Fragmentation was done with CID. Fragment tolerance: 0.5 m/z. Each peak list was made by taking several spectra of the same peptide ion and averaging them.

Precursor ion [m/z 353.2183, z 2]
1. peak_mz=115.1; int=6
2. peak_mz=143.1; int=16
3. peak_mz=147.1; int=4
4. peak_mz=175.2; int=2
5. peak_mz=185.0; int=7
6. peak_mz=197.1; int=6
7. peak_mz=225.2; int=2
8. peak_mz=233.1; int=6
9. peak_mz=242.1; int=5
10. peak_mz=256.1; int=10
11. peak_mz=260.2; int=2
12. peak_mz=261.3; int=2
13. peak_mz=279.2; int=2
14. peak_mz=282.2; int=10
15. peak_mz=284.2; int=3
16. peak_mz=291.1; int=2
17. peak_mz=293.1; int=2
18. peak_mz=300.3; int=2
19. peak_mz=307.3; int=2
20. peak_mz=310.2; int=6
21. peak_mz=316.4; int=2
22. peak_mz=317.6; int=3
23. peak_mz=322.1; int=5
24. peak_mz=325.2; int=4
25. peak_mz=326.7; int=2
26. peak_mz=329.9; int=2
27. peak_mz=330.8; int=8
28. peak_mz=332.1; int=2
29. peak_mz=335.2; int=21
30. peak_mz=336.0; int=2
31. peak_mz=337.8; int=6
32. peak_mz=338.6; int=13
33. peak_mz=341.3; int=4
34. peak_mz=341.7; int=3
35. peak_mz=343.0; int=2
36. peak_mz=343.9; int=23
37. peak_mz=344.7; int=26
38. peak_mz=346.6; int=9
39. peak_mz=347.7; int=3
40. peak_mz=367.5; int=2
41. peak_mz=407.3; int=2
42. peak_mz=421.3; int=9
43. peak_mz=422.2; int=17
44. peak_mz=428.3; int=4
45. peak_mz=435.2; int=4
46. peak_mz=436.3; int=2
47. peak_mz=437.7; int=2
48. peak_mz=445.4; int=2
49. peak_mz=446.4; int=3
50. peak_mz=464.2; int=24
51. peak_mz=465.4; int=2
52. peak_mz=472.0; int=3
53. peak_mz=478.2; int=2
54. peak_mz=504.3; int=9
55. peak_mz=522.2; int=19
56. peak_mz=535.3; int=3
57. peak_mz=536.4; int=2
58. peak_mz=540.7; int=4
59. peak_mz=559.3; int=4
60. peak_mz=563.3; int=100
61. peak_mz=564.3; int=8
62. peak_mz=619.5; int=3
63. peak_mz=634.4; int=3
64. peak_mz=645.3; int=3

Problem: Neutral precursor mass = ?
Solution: Result 704.422 Da; calc: (m/z − 1.00728) × 2.

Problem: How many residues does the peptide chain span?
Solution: 7 residues in total.

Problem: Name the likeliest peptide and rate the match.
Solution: AAVGFIK (99%)

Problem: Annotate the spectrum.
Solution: 115.1: a2, 143.1: b2, 147.1: y1, 260.2: y2, 282.2: y5(2+), 407.3: y3, 464.2: y4, 465.4: y4 iso1, 559.3: b6, 563.3: y5, 564.3: y5 iso1, 634.4: y6